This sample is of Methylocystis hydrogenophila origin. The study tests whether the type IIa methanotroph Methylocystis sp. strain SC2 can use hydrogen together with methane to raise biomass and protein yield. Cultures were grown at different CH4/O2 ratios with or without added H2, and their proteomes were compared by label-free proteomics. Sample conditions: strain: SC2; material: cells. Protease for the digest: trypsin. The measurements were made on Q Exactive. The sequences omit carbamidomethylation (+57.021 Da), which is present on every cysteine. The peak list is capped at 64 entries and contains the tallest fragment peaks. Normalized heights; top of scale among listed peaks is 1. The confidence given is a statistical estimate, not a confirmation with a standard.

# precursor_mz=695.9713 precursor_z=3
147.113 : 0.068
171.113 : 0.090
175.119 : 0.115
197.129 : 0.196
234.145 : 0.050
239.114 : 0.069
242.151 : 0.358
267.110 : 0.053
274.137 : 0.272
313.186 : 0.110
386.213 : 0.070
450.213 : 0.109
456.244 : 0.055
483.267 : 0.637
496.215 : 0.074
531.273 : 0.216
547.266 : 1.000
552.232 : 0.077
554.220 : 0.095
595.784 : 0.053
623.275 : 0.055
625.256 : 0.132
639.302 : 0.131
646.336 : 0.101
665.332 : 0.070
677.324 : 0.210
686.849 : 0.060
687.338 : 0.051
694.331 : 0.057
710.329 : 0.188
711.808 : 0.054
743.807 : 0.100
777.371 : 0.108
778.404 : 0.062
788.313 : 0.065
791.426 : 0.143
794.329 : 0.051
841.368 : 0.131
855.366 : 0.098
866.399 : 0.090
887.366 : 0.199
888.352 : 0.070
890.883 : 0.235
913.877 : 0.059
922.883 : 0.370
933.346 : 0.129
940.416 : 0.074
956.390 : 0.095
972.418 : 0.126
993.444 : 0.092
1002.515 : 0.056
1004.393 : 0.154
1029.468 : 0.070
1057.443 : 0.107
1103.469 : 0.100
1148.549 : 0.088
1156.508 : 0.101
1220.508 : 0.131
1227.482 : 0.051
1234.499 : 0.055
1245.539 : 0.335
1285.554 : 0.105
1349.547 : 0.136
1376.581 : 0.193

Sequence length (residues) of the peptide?
Number of residues: 19.

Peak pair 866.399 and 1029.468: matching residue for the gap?
Gap 163.069: tyrosine (Y), residue mass 163.063.

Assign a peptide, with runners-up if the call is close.
AAVAGETHEYTDMYPGM(ox)AR, confident

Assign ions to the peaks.
- 547.266: y5
- 483.267: y5-CH4SO
- 922.883: y16++
- 242.151: b3
- 1245.539: b12
- 274.137: y5++
- 890.883: y16-CH4SO++
- 887.366: y15++
- 1376.581: b13
- 710.329: y6
- 1349.547: y11
- 841.368: y7
- 1220.508: y10
- 972.418: y17++
- 175.119: y1
- 313.186: b4
- 450.213: y4
- 777.371: y7-CH4SO
- 1057.443: y9
- 1285.554: y11-CH4SO
- 646.336: y6-CH4SO
- 1156.508: y10-CH4SO
- 743.807: y12++
- 855.366: y15-CH4SO++
- 956.390: y8
- 993.444: y9-CH4SO
- 866.399: b9
- 171.113: int AV
- 940.416: y17-CH4SO++
- 386.213: y4-CH4SO
- 1029.468: b10
- 239.114: int TH
- 913.877: y16-H2O++
- 623.275: b12++
- 711.808: y12-CH4SO++
- 267.110: int HE
- 794.329: y13++